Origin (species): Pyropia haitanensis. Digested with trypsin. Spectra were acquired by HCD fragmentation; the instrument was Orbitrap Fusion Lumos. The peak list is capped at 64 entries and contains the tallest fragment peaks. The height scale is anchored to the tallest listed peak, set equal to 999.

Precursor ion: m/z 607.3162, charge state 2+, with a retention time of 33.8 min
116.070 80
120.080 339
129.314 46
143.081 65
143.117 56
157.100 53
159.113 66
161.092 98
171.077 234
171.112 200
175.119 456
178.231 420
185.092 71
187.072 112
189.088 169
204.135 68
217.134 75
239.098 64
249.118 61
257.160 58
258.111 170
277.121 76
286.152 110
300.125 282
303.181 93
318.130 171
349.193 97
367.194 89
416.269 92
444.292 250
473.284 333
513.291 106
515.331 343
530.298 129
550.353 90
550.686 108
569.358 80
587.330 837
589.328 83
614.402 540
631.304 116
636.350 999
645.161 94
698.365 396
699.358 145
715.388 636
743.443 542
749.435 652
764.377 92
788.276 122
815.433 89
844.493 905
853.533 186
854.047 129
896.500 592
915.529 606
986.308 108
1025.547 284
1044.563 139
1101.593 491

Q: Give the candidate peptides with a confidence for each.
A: STEFLYAQVR (0.99)

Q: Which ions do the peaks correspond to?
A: 175.12 y1 +R; 473.28 y4 +AQV; 636.35 y5 +Y; 749.44 y6 +L; 896.50 y7 +F; 1025.55 y8 +E; 189.09 b2 +ST; 318.13 b3 +E; 257.16 y2-NH3; 171.08 b2-H2O; 300.13 b3-H2O; 161.09 a2; 120.08 imm. F

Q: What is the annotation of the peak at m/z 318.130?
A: Assignment for m/z 318.130: b3, i.e. the first 3 residues (STE), charge 1+.